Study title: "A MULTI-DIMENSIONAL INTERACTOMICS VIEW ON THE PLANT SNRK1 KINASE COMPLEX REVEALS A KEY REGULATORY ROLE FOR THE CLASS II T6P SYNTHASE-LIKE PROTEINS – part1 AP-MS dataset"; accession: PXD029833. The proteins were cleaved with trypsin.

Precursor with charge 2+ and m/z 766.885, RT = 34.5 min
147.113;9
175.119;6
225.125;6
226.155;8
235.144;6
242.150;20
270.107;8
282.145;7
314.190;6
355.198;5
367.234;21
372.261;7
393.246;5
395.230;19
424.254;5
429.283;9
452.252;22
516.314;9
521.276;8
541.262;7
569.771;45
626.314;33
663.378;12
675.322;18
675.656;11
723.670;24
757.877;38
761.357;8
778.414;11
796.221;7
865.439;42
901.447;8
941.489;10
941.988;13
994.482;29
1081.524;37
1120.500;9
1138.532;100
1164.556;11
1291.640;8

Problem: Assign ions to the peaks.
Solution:
| m/z | ion |
|---|---|
| 147.113 | y1 |
| 372.261 | y3 |
| 429.283 | y4 |
| 516.314 | y5 |
| 663.378 | y6 |
| 778.414 | y7 |
| 865.439 | y8 |
| 994.482 | y9 |
| 1081.524 | y10 |
| 541.262 | y10++ |
| 1138.532 | y11 |
| 569.771 | y11++ |
| 626.314 | y12++ |
| 282.145 | b3 |
| 395.230 | b4 |
| 452.252 | b5 |
| 521.276 | b6-H2O |
| 367.234 | a4 |
| 424.254 | a5 |
| 757.877 | precursor-H2O++ |
| 226.155 | internal-PK |

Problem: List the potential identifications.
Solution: [-17.0265]-QGLLGSESDFSGPKK (prob. 0.99)

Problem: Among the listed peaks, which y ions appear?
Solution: y1, y3, y4, y5, y6, y7, y8, y9, y10, y11 and y12.